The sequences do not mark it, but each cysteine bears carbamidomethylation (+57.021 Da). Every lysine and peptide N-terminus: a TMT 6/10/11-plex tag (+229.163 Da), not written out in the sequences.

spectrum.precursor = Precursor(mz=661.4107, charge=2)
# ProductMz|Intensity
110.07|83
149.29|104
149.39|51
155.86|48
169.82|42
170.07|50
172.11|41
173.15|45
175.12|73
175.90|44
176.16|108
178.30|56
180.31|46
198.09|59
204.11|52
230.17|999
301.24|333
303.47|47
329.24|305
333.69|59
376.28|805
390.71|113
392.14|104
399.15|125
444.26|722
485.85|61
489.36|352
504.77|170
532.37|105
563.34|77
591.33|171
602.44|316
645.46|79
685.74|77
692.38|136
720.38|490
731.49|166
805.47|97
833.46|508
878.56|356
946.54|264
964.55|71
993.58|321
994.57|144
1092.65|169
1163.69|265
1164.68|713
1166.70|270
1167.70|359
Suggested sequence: VDFELIK [confident]
Modified residues: only the fixed ones | Chemical formula: C57[13C]8H106N10[15N]2O16 | Calculated mass: 1320.8059 Da | Intensity explained: 64% | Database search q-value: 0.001 | Order not fixed by the main ion series: none
Ions assigned: 376.28 [y1 +K] | 489.36 [y2 +I] | 602.44 [y3 +L] | 731.49 [y4 +E] | 878.56 [y5 +F] | 993.58 [y6 +D] | 329.24 [b1 +V] | 444.26 [b2 +D] | 591.33 [b3 +F] | 720.38 [b4 +E] | 833.46 [b5 +L] | 946.54 [b6 +I] | 301.24 [a1] | 563.34 [a3] | 692.38 [a4] | 805.47 [a5] | 392.14 [int. DFE] | 230.17 [whole tag]

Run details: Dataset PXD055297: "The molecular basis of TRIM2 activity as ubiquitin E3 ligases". The study covers Homo sapiens and Mus musculus. Sample conditions: method: TMT isobaric labelling, high pH reversed-phase fractionation, nanoLC-MS/MS DDA; fraction: fraction 11. Enzyme: trypsin. Precursors were fragmented using HCD.